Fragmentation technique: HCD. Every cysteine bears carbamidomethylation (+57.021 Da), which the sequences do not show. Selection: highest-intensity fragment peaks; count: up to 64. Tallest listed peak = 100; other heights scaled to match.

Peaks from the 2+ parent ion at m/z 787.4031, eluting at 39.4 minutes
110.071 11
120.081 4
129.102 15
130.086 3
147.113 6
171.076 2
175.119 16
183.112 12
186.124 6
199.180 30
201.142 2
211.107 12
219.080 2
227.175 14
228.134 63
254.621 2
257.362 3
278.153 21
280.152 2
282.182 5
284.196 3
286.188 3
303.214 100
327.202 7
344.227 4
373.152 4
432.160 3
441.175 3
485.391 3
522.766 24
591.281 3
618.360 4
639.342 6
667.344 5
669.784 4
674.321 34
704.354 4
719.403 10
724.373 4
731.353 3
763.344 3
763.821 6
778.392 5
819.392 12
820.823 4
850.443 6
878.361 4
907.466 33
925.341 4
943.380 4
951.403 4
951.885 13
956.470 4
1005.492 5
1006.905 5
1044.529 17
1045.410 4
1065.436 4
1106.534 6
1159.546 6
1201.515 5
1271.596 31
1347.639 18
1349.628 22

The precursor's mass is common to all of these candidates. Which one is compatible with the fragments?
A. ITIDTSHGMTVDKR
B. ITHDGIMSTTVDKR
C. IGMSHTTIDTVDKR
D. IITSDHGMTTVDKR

D, namely IITSDHGMTTVDKR.

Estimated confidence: 99%
Assignments: 110.071 = immonium H | 175.119 = y1 | 199.180 = a2 | 227.175 = b2 | 286.188 = y2-NH3 | 303.214 = y2 | 441.175 = int TSDH | 522.766 = y9^2 | 618.360 = y5 | 639.342 = a6 | 667.344 = b6 | 674.321 = y12^2 | 719.403 = y6 | 724.373 = b7 | 778.392 = precursor-H2O^2 | 850.443 = y7 | 907.466 = y8 | 1044.529 = y9 | 1159.546 = y10 | 1271.596 = b12 | 1347.639 = y12